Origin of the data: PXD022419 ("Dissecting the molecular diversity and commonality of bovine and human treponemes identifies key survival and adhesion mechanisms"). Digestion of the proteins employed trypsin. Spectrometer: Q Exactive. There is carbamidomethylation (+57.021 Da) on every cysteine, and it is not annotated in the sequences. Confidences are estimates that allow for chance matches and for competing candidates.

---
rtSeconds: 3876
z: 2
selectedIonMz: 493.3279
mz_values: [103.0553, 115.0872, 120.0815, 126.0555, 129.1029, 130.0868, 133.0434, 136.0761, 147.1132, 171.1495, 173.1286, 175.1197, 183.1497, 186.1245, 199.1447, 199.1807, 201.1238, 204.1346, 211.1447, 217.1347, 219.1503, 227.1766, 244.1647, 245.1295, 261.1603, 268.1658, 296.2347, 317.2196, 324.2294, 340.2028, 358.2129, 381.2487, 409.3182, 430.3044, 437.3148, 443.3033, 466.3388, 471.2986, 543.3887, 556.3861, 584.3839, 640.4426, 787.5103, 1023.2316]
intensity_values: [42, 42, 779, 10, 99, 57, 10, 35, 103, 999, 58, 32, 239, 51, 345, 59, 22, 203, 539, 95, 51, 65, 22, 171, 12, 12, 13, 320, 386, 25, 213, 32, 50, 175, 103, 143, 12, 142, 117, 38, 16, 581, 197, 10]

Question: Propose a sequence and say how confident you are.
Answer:
1. VVFPLILGK | 99%

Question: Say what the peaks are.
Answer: 120.0815 imm. F | 129.1029 y1-H2O | 130.0868 y1-NH3 | 147.1132 y1 | 171.1495 a2 | 183.1497 PL-CO internal | 186.1245 y2-H2O | 199.1447 b2 | 199.1807 LI-CO internal | 204.1346 y2 | 211.1447 PL internal | 217.1347 FP-CO internal | 227.1766 LI internal | 245.1295 FP internal | 317.2196 y3 | 324.2294 PLI internal | 358.2129 FPL internal | 430.3044 y4 | 437.3148 PLIL internal | 471.2986 FPLI internal | 543.3887 y5 | 640.4426 y6 | 787.5103 y7

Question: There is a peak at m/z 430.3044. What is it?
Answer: What appears at m/z 430.3044 is y4, namely the last 4 residues (ILGK), charge 1+.